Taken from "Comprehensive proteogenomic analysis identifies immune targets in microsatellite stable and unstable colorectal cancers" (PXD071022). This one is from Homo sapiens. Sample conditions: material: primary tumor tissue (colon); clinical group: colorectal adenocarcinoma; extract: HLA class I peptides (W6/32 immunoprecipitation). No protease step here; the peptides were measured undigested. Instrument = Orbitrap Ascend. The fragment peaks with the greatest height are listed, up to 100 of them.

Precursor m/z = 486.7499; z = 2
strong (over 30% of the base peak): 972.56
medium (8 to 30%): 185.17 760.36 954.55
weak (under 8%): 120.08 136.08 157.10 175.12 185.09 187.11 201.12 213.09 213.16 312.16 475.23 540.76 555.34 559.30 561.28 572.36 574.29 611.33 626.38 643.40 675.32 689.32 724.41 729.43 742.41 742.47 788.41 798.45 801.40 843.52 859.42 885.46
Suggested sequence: SPLNAM(+15.99)PRA (fairly confident, 90%)
Molecular formula: C40H69N13O13S
Calculated mass: 971.4859 Da
Share of listed intensity explained: 9%
Bond coverage: 4 of 8
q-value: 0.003
Protein match: Histone-lysine N-methyltransferase SETD5 (SETD5, Q9C0A6)
Species: Homo sapiens
Residues the ladder does not order: A5-A9
Fragment assignments:
  157.10 a_2
  185.09 b_2
  561.28 y_5
  611.33 y_6-CH4SO
  675.32 y_6
  724.41 y_7-CH4SO
  788.41 y_7
  885.46 y_8
Likely interfering peptide: LVADVNADR (2+), giving y_1 175.12, b_2 213.16, y_4 475.23, y_5 574.29, y_6 689.32, y_7 760.36, y_8 859.42